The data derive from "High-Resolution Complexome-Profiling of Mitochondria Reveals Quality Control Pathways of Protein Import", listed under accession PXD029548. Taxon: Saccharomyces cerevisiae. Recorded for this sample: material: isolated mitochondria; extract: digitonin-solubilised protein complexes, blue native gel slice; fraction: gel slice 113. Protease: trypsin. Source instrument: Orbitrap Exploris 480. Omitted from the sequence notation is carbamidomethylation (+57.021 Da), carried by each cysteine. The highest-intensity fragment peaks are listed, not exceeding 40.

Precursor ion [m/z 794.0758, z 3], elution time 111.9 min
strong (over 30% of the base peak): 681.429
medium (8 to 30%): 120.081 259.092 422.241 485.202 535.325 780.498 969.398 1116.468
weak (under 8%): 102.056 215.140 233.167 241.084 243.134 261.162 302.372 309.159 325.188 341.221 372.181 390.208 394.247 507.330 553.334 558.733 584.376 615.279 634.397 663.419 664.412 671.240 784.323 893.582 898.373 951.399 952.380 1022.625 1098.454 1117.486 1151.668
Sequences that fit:
* TM[Oxidation]GYSDLNAFIEELVPPNILK [very high, 99%]
Calculated monoisotopic mass: 2379.2032 Da; Precursor mass error: +1.0 ppm; Explained intensity: 77%; From protein: Glycine dehydrogenase (decarboxylating), mitochondrial (GCV2, P49095); Protein positions: 85-105; Organism: Saccharomyces cerevisiae
Identified fragments: y6 (681.429), F immonium (120.081), y7 (780.498), b9 (969.398), int(PPNI) (422.241), int(EE) (259.092), b10 (1116.468), int(PPNIL) (535.325), int(IE) (243.134), y5 (584.376), b6 (671.240), b9-NH3 (952.380), int(EE-H2O) (241.084), E immonium (102.056), b10-H2O (1098.454), b7 (784.323), y10 (1151.668), int(FI-CO) (233.167), y8 (893.582), y9 (1022.625), int(PNI) (325.188), y6++ (341.221), int(FI) (261.162), int(IE-CO) (215.140)